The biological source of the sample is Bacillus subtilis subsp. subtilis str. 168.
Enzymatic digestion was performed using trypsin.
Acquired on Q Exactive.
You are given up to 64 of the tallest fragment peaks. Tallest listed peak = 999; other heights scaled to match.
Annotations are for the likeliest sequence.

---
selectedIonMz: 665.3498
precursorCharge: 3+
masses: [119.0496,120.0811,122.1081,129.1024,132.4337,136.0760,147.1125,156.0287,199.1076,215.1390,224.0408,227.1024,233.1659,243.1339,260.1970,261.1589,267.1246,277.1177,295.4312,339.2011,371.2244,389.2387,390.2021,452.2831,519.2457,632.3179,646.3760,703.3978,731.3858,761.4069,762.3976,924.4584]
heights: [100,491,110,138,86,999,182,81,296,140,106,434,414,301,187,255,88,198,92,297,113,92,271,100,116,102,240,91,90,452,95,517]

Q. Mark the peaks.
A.
  147.11 y1 +K
  260.20 y2 +L
  389.24 y3 +E
  646.38 y6 +GTV
  761.41 y7 +D
  924.46 y8 +Y
  261.16 b2 +LF
  390.20 b3 +E
  129.10 y1-H2O
  371.22 y3-H2O
  233.17 a2
  199.11 internal PE-CO
  215.14 internal EI-CO
  227.10 internal PE
  243.13 internal EI
  277.12 internal FE
  519.25 internal FEIE
  120.08 imm F
  136.08 imm Y

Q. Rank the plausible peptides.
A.
1. LFEIEVPEIYDGTVELK, 99%

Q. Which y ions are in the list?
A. y1, y2, y3, y6, y7 and y8.

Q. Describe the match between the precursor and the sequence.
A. Compared with the calculated m/z (665.3505), the error amounts to -1.0 ppm.